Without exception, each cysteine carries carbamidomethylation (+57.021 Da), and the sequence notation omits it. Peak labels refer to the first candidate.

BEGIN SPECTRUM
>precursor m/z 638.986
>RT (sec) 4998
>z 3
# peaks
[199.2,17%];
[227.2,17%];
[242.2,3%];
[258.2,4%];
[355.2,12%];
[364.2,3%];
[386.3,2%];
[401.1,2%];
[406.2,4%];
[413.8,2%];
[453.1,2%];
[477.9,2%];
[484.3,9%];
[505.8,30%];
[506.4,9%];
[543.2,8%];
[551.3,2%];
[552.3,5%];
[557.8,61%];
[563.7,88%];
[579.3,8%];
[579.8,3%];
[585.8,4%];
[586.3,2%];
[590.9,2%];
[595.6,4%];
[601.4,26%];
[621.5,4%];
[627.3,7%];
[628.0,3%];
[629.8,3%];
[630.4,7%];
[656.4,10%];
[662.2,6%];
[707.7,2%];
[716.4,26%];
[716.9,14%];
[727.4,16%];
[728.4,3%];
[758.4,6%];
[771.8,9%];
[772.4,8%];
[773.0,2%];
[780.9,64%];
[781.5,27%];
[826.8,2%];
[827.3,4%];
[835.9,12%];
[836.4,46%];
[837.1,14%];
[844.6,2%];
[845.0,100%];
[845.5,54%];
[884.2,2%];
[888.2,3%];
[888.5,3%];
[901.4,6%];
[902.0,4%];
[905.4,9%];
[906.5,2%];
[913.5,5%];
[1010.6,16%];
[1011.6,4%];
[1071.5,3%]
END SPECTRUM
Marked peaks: 845.0 [y15 2+]; 563.7 [y15 3+]; 780.9 [y14 2+]; 505.8 [y10 2+]; 601.4 [y16 3+]; 716.4 [y13 2+]; 227.2 [b2]; 199.2 [a2]; 1010.6 [y10]; 727.4 [y7]; 355.2 [b3]; 835.9 [y15-H2O 2+]; 656.4 [y6]; 771.8 [y14-H2O 2+]; 905.4 [b7]; 484.3 [b4]; 579.3 [y11 2+]; 543.2 [y5]; 630.4 [b11 2+]; 901.4 [y16 2+]; 758.4 [b6]; 913.5 [y9]; 1011.6 [y10 M+1]; 406.2 [y4]; 585.8 [b10-H2O 2+]; 728.4 [y7 M+1]; 1071.5 [b9-H2O]; 906.5 [b7 M+1]; 413.8 [y8 2+]
Assignment: LLQECNFPSVAIHAGMK
Estimated probability: 0.99
Alternatives: none in contention
Formula: C84H135N23O24S2; Bonds covered: 12 of 16; Source protein: RNA helicase (AB1Y20_005435, A0AB34J456); Protein positions: 300-316; Residues the ladder does not order: C5-N6, A14-K17

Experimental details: The material is from Prymnesium parvum. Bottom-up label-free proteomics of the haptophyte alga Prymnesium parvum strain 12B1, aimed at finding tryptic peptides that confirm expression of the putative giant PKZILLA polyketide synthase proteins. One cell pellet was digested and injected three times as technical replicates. Sample details: strain: 12B1; material: lyophilized cell pellet; extract: tryptic peptides (urea/SDS lysate). Protease used: trypsin. Instrument = Orbitrap Fusion; fragmentation = CID. Expect fragment mass errors of up to 0.5 m/z.